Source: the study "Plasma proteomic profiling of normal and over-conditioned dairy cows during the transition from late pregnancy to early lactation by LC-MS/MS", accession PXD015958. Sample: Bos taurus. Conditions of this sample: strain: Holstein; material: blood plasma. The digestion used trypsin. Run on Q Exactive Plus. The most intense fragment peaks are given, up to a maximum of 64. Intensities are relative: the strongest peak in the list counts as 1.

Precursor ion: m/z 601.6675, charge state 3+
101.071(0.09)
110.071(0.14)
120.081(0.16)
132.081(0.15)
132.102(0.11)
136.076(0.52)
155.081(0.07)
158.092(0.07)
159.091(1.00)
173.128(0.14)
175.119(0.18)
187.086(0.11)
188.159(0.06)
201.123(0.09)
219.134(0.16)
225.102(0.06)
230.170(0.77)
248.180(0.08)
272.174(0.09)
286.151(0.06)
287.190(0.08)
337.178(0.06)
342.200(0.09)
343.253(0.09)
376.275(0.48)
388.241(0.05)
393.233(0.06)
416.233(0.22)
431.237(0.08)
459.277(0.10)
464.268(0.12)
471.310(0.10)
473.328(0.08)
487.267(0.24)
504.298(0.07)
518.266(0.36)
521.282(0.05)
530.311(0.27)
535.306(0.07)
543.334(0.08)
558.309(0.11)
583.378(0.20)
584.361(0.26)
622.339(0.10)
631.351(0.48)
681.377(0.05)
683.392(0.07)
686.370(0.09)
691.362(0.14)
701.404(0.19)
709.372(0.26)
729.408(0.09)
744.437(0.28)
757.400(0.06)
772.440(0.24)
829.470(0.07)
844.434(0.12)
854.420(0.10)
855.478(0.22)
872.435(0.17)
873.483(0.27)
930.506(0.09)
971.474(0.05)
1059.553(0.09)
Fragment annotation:
175.12 → y1 +R
431.24 → y3 +QQ
518.27 → y4 +S
631.35 → y5 +L
744.44 → y6 +L
930.51 → y7 +W
343.25 → b1 +[TMT6plex]-L
471.31 → b2 +Q
701.40 → b4 +ET
772.44 → b5 +A
873.48 → b6 +T
1059.55 → b7 +W
158.09 → y1-NH3
286.15 → y2-NH3
683.39 → b4-H2O
855.48 → b6-H2O
101.07 → immonium Q
159.09 → immonium W
230.17 → whole tag
Rank 1: [TMT6plex]-LQETATWLLSQQR - secure
Modified residues: a TMT 6/10/11-plex tag on the N-terminus
Molecular formula: C77[13C]4H132N21[15N]O24
Theoretical neutral mass: 1801.9889 Da
Explained intensity: 44%
Bonds covered: 10 of 12
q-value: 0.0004
Precursor neutral mass: 1801.981 Da